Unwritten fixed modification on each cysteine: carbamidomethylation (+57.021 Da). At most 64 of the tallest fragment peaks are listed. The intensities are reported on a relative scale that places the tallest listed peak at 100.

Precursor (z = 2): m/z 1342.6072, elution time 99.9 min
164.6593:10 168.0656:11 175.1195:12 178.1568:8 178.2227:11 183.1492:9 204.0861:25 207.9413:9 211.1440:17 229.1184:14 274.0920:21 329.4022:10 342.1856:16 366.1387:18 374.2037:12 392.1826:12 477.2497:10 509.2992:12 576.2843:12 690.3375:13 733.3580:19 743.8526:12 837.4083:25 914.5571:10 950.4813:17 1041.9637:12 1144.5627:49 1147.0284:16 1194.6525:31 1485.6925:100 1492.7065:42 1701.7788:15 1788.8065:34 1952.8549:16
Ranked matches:
#1 VEYPIMYSTDPEN[Deamidated]GHIFNCIQR, probability 0.98
Modifications: deamidation on N13
Elemental formula: C118H174N30O38S2
Precursor mass error: -1.8 ppm
Bond coverage: 13 of 21
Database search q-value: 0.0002
Protein: Glutathione S-transferase 3, mitochondrial (MGST3, O14880)
Protein positions: 38-59
Observed mass: 2683.200 Da
Residues whose order the peaks leave open: V1-E2, P4-I5, T9-D10, P11-N13, G14-H15, C19-Q21
Explained peaks: 175.1195 -> y1, 183.1492 -> int(PI-CO), 211.1440 -> int(PI), 229.1184 -> b2, 342.1856 -> int(PIM), 392.1826 -> b3, 576.2843 -> y4, 690.3375 -> y5, 733.3580 -> b6, 837.4083 -> y6, 950.4813 -> y7, 1041.9637 -> y17 2+, 1144.5627 -> y9, 1147.0284 -> y19 2+, 1485.6925 -> y12, 1701.7788 -> y14, 1788.8065 -> y15

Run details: In terms of species, the sample is from Homo sapiens. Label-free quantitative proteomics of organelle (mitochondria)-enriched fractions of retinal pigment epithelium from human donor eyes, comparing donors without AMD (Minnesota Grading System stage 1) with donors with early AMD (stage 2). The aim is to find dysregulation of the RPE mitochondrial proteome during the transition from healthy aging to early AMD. Sample conditions: material: retinal pigment epithelium, organelle-enriched fraction; clinical group: no AMD (Minnesota Grading System stage 1). Peptides were generated by digestion with trypsin. MS instrument: Orbitrap Fusion Lumos.